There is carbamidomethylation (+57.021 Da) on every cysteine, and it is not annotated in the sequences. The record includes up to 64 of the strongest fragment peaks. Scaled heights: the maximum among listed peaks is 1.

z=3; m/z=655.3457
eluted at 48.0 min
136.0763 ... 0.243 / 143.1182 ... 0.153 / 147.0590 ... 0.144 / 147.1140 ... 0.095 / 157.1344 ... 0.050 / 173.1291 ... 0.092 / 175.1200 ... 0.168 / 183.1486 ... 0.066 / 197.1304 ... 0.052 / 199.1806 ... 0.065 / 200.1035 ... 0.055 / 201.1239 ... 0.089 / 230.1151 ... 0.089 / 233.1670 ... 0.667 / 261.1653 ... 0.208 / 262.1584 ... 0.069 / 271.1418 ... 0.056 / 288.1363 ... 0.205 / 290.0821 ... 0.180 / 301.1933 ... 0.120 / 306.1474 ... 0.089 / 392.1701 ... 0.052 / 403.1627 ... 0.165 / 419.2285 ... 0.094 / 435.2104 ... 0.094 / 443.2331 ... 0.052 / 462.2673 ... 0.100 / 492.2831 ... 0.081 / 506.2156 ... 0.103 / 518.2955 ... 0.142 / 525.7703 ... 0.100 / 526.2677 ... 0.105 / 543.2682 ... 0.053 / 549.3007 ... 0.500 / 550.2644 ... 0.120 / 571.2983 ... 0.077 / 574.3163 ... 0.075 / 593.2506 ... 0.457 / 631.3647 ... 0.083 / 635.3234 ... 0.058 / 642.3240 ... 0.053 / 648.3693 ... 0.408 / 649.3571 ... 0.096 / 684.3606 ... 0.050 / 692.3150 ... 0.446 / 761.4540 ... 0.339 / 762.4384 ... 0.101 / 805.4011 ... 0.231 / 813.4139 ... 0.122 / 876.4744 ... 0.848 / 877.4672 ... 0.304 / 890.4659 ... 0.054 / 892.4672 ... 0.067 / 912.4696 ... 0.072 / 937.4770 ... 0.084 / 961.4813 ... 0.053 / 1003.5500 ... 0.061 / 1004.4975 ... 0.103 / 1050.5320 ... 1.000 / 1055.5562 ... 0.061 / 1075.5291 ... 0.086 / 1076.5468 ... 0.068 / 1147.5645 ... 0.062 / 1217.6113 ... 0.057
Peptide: GTFLVTQAAAQALVSNGCR
Estimated probability: 0.99
Mods: only the fixed ones | Chemical formula: C83H138N26O27S | Theoretical neutral mass: 1962.9945 Da | Error: +10.5 ppm | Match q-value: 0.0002 | Taxon: Homo sapiens
Assignments: 175.1200 (y1); 392.1701 (y3); 506.2156 (y4); 593.2506 (y5); 692.3150 (y6); 805.4011 (y7); 1004.4975 (y9); 1075.5291 (y10); 1217.6113 (y12); 306.1474 (b3); 419.2285 (b4); 518.2955 (b5); 288.1363 (b3-18); 271.1418 (int QAA)

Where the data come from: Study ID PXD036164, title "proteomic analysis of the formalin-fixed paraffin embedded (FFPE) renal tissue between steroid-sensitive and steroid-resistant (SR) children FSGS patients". Sample source (organism): Homo sapiens. FFPE sections deparaffinized (xylene, ethanol series), lysed/reduced/alkylated at 99°C, trypsin digested, C18 desalted; EASY-nLC 1200 C18 75 min gradient on Q Exactive HF-X, DDA, HCD. Experimental condition: material: kidney biopsy, formalin-fixed paraffin-embedded; clinical group: focal segmental glomerulosclerosis (children). The peptides come from proteins digested with trypsin. Ions fragmented via HCD.